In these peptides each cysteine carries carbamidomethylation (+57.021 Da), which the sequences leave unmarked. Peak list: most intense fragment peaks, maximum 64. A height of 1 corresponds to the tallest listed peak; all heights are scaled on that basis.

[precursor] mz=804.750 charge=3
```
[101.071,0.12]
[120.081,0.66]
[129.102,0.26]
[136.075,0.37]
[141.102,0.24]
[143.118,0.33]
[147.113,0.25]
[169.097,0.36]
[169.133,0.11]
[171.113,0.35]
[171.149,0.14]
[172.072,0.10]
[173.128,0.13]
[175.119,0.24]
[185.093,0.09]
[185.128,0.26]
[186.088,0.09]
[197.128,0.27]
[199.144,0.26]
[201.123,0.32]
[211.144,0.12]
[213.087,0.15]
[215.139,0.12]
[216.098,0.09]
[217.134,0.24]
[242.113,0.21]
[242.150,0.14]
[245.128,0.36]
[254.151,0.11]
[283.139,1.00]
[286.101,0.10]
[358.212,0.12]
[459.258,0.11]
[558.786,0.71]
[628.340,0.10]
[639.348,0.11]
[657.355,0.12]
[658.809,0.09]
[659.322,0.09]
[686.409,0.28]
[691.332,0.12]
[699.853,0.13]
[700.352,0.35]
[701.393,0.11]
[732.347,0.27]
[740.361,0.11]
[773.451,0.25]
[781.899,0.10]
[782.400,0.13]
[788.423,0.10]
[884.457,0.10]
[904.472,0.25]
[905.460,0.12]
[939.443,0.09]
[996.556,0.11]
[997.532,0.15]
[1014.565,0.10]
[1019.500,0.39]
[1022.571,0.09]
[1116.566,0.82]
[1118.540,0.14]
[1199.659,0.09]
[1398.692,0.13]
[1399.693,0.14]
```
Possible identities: {"AVASLNTPFIPANPN[Deamidated]MSPLESIK": "90%"}
Chemical formula: C108H174N26O34S
Matched intensity: 68%
Protein: Bifunctional epoxide hydrolase 2 (EPHX2, P34913)
Protein positions: 354-376
Taxon: Homo sapiens
Neutral mass: 2411.228 Da
Order taken from the database: A1-V2, S4-T7, P8-I10, P11-N13, P18-I22
Peak labels:
| m/z | ion |
|---|---|
| 120.081 | Imm-F |
| 129.102 | y1-H2O+ |
| 141.102 | int PA-CO |
| 143.118 | a2+ |
| 147.113 | y1+ |
| 169.097 | int PA |
| 171.113 | b2+ |
| 173.128 | int SL-CO |
| 185.093 | int SP |
| 186.088 | int AN |
| 201.123 | int SL |
| 211.144 | int IP |
| 213.087 | int PN[Deamidated] |
| 216.098 | int NT |
| 217.134 | int PF-CO |
| 242.150 | b3+ |
| 245.128 | int PF |
| 283.139 | int PAN |
| 358.212 | int PFI |
| 459.258 | int TPFI |
| 558.786 | y10++ |
| 639.348 | b7-H2O+ |
| 657.355 | b7+ |
| 686.409 | y6+ |
| 691.332 | y13-NH3++ |
| 699.853 | y13++ |
| 773.451 | y7+ |
| 884.457 | b9-NH3+ |
| 904.472 | y8+ |
| 996.556 | b10-H2O+ |
| 997.532 | b10-NH3+ |
| 1014.565 | b10+ |
| 1019.500 | y9+ |
| 1116.566 | y10+ |
| 1398.692 | y13+ |
| 1399.693 | y13+ isotope |

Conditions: Sample origin: Homo sapiens. Sample conditions: material: prostate tissue, formalin-fixed paraffin-embedded; method: Super-SILAC spike-in standard, SAX fractionation, Q Exactive; extract: whole cell protein extract, FASP digest. The protease here was trypsin. Fragmentation was carried out by HCD.